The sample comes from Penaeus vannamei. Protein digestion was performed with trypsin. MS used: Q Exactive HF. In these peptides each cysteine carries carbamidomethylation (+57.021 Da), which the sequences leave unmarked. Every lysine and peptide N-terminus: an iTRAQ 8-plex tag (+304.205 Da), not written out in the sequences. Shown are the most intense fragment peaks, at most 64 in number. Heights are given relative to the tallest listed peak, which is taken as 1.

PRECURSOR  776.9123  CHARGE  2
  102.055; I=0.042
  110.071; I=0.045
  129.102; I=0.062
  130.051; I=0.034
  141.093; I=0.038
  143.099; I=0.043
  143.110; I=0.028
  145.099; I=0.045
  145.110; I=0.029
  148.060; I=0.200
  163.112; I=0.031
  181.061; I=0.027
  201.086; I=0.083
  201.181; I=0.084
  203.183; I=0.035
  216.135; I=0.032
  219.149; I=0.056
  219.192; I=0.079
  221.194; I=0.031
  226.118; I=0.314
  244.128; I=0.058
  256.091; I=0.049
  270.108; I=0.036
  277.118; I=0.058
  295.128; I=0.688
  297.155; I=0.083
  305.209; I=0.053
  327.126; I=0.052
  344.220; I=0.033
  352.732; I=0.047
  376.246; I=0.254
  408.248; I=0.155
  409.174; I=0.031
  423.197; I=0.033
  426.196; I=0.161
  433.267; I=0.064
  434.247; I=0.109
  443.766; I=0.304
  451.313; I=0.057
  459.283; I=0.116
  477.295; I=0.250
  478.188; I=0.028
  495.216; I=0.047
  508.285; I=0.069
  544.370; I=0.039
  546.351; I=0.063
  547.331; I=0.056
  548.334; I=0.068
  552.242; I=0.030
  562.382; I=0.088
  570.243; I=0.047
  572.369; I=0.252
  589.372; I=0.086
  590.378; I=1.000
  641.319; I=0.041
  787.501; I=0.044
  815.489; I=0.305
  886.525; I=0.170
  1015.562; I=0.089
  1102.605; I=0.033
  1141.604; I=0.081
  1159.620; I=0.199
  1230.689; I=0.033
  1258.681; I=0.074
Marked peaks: 148.060 y1 +E | 295.128 y2 +F | 376.246 b1 +A | 477.295 b2 +T | 590.378 b3 +L | 815.489 b5 +PQ | 886.525 b6 +A | 1015.562 b7 +E | 1102.605 b8 +S | 1159.620 b9 +G | 1258.681 b10 +V | 130.051 y1-H2O | 277.118 y2-H2O | 459.283 b2-H2O | 572.369 b3-H2O | 1141.604 b9-H2O | 562.382 a3 | 1230.689 a10 | 201.086 internal-AE | 226.118 internal-PQ | 244.128 internal-SGV | 297.155 internal-PQA | 426.196 internal-PQAE | 102.055 Imm-E | 305.209 intact tag
Candidates, best first:
- ATLPQAESGVFE (prob. 0.99)
Mass error: +0.8 ppm
Share of listed intensity explained: 68%
Bonds covered: 10 of 11
Neutral mass: 1551.810 Da
Specificity: one end was not made by the enzyme
Order not shown by the fragments: P4-Q5